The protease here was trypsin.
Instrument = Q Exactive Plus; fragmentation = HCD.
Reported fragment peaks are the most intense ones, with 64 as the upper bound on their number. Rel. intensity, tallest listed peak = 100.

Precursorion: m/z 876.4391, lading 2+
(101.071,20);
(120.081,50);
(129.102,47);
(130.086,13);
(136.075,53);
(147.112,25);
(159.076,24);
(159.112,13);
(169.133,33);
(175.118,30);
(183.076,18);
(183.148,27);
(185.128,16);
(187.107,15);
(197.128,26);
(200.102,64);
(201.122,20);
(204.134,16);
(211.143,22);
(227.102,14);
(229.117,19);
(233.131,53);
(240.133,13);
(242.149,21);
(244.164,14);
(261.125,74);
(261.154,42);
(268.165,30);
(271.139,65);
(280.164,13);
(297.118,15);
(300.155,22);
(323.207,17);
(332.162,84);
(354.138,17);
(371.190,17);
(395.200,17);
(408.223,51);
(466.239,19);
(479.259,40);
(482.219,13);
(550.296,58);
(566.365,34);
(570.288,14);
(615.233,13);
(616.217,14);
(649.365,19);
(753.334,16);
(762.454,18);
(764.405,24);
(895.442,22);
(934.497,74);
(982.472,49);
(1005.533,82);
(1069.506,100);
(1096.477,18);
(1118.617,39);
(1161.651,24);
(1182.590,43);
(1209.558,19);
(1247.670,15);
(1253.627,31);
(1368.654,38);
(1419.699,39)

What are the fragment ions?
1069.506 = y10+, 271.139 = b3+, 200.102 = b2+, 136.075 = imm(Y), 982.472 = y9+, 1182.590 = y11+, 1368.654 = y13+, 1253.627 = y12+, 175.118 = y1+, 764.405 = y7+, 895.442 = y8+, 300.155 = internal-ALD, 242.149 = internal-IAG, 101.071 = imm(Q), 466.239 = y4+, 183.076 = b2-NH3+, 395.200 = y3+, 371.190 = internal-ALDA, 570.288 = b6+, 482.219 = b5-NH3+

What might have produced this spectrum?
#1 AQALDALSSMANIAGYR	confident

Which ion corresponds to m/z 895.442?
Peak at m/z 895.442, assigned y8+: the last 8 residues (MANIAGYR), charge 1+.

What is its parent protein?
NAD(P) transhydrogenase subunit alpha (VC_A0563, Q9KM26), residues 124 to 140.